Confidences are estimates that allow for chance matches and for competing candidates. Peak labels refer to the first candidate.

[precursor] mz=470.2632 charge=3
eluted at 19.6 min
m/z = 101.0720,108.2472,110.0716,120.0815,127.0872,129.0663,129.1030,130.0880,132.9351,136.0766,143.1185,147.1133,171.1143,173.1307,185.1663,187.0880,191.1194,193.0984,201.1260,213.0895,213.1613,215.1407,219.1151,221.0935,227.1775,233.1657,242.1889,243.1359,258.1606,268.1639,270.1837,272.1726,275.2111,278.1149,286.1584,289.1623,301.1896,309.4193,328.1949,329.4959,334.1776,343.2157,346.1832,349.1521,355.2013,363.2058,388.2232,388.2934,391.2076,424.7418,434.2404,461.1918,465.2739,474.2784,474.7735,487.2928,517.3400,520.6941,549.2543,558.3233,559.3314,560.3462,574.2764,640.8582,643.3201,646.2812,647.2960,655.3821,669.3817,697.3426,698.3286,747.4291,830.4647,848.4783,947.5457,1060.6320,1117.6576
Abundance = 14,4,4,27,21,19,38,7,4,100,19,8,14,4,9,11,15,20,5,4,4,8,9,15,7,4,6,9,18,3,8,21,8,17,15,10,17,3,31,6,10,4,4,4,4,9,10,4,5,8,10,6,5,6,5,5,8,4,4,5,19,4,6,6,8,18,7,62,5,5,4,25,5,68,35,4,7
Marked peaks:
y1: 147.1133
y2: 275.2111
y3: 388.2934
y4: 517.3400
y6: 747.4291
y7: 848.4783
y7^2: 424.7418
y8: 947.5457
y8^2: 474.2784
y9: 1060.6320
y10: 1117.6576
y10^2: 559.3314
y11^2: 640.8582
y12^2: 669.3817
b2: 129.0663
b4: 349.1521
y1-H2O: 129.1030
y1-NH3: 130.0880
y7-H2O: 830.4647
y8-H2O^2: 465.2739
a2: 101.0720
int. GLV: 270.1837
int. GYG: 278.1149
int. YGL: 334.1776
int. TTEE: 461.1918
imm Y: 136.0766
Top candidate: AGYGLVTTEELKK
Est. probability: 99%
Other contenders: none
Monoisotopic mass: 1407.7609 Da
Explained intensity: 46%
Bond coverage: 11 of 12
Protein match: Methylamine utilization protein (C3Y92_13750, A0A4P6HS95)
Residues: 206-218
Order taken from the database: T8-E9

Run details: Recorded for this sample: material: cells; genotype: wild type; treatment: electron donor: ethanol; dose: 20 mM; medium: sulfate basal medium with cobalt and vitamin B12; time: mid-exponential phase. The proteins had been digested by trypsin. Instrument used: Orbitrap Exploris 480. Fragmentation used: HCD.